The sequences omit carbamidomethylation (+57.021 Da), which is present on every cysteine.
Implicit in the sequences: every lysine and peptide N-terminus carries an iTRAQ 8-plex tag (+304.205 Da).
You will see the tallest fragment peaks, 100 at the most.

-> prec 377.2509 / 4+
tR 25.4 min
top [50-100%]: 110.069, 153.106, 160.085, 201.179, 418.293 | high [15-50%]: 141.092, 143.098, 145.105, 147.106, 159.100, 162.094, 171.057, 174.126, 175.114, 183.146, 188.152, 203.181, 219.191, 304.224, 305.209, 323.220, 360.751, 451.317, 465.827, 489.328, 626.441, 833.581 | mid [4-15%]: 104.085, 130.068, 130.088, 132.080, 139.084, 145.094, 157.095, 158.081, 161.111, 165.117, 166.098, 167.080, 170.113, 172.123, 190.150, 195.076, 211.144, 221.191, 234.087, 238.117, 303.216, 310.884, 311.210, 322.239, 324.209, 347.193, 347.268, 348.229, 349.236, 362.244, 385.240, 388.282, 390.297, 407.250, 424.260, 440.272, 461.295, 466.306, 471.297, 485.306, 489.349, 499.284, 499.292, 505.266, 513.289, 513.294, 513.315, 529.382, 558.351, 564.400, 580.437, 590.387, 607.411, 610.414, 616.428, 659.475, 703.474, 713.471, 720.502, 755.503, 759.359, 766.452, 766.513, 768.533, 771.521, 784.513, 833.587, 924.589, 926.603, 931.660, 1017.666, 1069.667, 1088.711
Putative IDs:
#1 LASPLLKR | 0.99
PTMs: only the fixed ones
Share of listed intensity explained: 18%
Protein match: Delta-1-pyrroline-5-carboxylate synthase (Aldh18a1, Q9Z110)
Location: 418-425
Neutral mass: 1504.974 Da
Residues the ladder does not order: K7-R8
Peaks accounted for: 305.209 [tag ion]; 310.884 [y(5)^3+]; 360.751 [y(3)^2+]; 390.297 [a(1)]; 418.293 [b(1)]; 465.827 [y(5)^2+]; 489.328 [b(2)]; 558.351 [b(3)-18]; 590.387 [y(2)-17]; 607.411 [y(2)]; 703.474 [y(3)-17]; 720.502 [y(3)]; 833.587 [y(4)]; 1017.666 [y(6)]; 1088.711 [y(7)]

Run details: The sample under study is from Mus musculus. Protease used: trypsin. The spectra were recorded on TripleTOF 5600.